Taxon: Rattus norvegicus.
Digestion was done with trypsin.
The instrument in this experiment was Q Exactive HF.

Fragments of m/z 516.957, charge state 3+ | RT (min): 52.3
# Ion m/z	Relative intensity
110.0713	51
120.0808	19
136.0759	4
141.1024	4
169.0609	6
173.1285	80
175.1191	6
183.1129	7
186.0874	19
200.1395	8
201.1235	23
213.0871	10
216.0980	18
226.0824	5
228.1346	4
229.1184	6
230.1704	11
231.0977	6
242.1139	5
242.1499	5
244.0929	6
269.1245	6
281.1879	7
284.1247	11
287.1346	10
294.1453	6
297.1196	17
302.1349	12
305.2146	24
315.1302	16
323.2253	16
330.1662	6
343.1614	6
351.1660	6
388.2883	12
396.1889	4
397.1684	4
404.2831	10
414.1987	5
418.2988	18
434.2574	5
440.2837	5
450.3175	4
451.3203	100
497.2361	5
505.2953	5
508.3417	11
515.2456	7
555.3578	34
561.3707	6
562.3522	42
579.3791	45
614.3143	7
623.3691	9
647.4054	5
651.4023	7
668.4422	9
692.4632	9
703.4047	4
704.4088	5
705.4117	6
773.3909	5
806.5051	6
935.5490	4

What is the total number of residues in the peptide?
It contains 11 residues.

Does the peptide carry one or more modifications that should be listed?
Modified: yes (a TMTpro tag on K11).

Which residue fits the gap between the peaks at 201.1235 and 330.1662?
The separation is 129.0427, consistent with glutamate (E) at residue mass 129.0426.

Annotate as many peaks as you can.
451.32 (y1); 579.38 (y2); 692.46 (y3); 806.51 (y4); 935.55 (y5); 201.12 (b2); 330.17 (b3); 515.25 (b5); 614.31 (b6); 561.37 (y2-H2O); 562.35 (y2-NH3); 183.11 (b2-H2O); 497.24 (b5-H2O); 173.13 (a2); 186.09 (int(GQ)); 200.14 (int(QV-CO)); 216.10 (int(EN-CO)); 226.08 (int(EN-H2O)); 228.13 (int(QV)); 229.12 (int(VE)); 242.15 (int(LQ)); 244.09 (int(EN)); 297.12 (int(EGQ-H2O)); 315.13 (int(EGQ)); 343.16 (int(VEN)); 414.20 (int(EGQV)); 305.21 (tag ion)

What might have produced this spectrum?
SLEGQVENLQK(tmtpro)
Assignment confidence: 0.99

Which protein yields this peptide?
Nucleoprotein TPR (Tpr, F1MA98), residues 1491 to 1501.